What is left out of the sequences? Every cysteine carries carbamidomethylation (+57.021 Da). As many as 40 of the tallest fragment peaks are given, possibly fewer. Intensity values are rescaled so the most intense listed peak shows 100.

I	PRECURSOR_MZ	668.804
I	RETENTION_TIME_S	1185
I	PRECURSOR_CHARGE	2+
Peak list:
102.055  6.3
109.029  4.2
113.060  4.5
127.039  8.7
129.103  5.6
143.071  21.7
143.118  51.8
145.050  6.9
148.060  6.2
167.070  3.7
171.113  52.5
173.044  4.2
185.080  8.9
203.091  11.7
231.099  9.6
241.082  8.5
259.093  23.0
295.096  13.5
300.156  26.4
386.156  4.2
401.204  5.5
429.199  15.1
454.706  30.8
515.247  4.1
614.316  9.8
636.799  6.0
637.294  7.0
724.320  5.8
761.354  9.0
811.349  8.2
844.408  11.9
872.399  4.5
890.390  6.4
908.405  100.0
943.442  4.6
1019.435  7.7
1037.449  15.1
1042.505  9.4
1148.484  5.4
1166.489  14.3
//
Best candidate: AVEEPSSKDVM(+15.99)E
How sure: confident
Molecular formula: C54H89N13O24S
Explained intensity: 83%
Bonds covered: 9 of 11
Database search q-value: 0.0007
From protein: Chromogranin-A (CHGA, P10645)
Organism: Homo sapiens
Neutral mass: 1335.593 Da
Identified fragments:
immonium E: 102.055
a2: 143.118
y1: 148.060
b2: 171.113
y2-CH4SO: 231.099
internal-EE-H2O: 241.082
internal-EE: 259.093
y2: 295.096
b3: 300.156
a4: 401.204
b4: 429.199
y8++: 454.706
internal-PSSKD: 515.247
internal-PSSKDV: 614.316
precursor-CH4SO++: 636.799
y5: 637.294
y6: 724.320
y7: 811.349
y8-CH4SO: 844.408
y8-H2O: 890.390
y8: 908.405
b9: 943.442
y9-H2O: 1019.435
y9: 1037.449
b10: 1042.505
y10-H2O: 1148.484
y10: 1166.489

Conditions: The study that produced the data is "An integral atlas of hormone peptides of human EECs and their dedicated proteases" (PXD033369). Species of origin: Homo sapiens. Conditions of this sample: genotype: wild type. No enzymatic digestion preceded the measurement of these peptides. Data acquired on Orbitrap Exploris 480.